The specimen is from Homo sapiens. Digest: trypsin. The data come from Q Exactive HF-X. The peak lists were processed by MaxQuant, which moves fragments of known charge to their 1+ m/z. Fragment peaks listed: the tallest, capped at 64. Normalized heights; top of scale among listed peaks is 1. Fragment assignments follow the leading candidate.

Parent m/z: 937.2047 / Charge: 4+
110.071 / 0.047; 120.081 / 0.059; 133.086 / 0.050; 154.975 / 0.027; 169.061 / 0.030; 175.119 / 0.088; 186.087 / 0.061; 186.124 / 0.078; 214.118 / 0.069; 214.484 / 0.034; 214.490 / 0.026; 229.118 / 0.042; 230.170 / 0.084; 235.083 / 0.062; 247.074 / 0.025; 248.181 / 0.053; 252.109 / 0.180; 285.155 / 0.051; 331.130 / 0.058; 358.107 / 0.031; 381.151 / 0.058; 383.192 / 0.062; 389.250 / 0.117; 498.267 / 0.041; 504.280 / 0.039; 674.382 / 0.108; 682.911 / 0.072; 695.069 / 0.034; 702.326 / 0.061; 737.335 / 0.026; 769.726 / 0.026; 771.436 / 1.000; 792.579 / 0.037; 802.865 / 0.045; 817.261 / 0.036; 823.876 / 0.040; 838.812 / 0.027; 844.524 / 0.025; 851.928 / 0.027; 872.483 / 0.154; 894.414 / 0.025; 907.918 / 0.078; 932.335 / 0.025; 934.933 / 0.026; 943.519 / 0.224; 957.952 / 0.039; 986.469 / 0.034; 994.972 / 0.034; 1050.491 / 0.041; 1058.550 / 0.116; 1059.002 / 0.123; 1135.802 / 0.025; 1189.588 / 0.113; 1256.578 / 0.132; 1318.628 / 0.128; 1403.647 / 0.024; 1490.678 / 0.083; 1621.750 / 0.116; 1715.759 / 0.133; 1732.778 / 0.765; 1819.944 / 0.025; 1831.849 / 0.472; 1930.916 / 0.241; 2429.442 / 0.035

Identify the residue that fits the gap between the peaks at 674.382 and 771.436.
The gap amounts to 97.054; the matching residue is proline (P) at residue mass 97.053.

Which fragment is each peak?
y7 = 771.436, b12 = 1732.778, b13 = 1831.849, b14 = 1930.916, y9 = 943.519, b2 = 252.109, y8 = 872.483, b12-NH3 = 1715.759, b8 = 1256.578, y12 = 1318.628, y3 = 389.250, y10 = 1058.550, y11 = 1189.588, y6 = 674.382, y1 = 175.119, tag ion = 230.170, b10 = 1490.678, y3-H2O^2 = 186.124, b13-NH3^2 = 907.918, int. VN = 214.118, b2-NH3 = 235.083, int. PGID = 383.192, b9^2 = 702.326, int. GQ = 186.087, Imm-F = 120.081, b3 = 381.151, int. VGQ = 285.155, Imm-H = 110.071, b11^2 = 802.865, int. VE = 229.118, y4 = 504.280, b10-NH3^2 = 737.335, int. MD = 247.074, b9 = 1403.647

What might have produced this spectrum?
1. NHEEEMK(+229.16)EFSNQVVGQVNVEMDATPGIDLTR 0.99

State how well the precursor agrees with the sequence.
The theoretical value, m/z 937.2054, yields a relative error of -0.8 ppm.

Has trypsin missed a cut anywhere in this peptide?
The sequence shows 1: after K7.